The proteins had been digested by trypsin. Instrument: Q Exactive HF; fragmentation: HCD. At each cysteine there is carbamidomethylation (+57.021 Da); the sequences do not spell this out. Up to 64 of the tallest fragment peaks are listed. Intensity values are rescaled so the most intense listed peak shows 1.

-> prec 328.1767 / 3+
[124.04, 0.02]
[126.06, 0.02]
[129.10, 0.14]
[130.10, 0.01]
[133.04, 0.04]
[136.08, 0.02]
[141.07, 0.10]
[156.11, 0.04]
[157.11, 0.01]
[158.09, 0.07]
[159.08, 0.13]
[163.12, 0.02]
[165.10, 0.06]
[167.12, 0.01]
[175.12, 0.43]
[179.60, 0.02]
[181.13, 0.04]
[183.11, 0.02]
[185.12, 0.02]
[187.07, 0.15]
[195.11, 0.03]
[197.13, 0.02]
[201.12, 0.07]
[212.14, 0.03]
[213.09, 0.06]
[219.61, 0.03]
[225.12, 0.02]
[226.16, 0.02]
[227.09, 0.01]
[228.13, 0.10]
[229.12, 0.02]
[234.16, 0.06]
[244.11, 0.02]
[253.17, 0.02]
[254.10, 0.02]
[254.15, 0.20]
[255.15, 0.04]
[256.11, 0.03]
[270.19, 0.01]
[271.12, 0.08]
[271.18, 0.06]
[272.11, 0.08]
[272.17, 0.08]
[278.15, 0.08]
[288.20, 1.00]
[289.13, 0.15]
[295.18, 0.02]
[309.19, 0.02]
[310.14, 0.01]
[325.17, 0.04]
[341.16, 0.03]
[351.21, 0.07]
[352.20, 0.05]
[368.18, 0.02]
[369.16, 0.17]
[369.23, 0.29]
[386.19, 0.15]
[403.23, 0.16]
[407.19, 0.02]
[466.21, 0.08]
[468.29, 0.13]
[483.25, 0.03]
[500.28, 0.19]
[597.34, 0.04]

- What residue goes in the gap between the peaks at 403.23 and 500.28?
  A gap of 97.05 fits proline (P), residue mass 97.05.

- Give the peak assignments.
  a1 at 133.04, y1-H2O at 157.11, y1-NH3 at 158.09, internal PP-CO at 167.12, y1 at 175.12, internal PP at 195.11, internal DI-CO at 201.12, internal PD at 213.09, internal KP at 226.16, internal DI at 229.12, y2-H2O at 270.19, b2-H2O at 271.12, y2-NH3 at 271.18, b2-NH3 at 272.11, y2 at 288.20, b2 at 289.13, internal PPD at 310.14, b3-H2O at 368.18, b3-NH3 at 369.16, b3 at 386.19, y3 at 403.23, internal PPPD at 407.19, b4-NH3 at 466.21, y4-NH3 at 483.25, y4 at 500.28, y5 at 597.34

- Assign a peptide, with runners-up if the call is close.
  CKPPPDIR - 98%

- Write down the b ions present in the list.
  b2 and b3.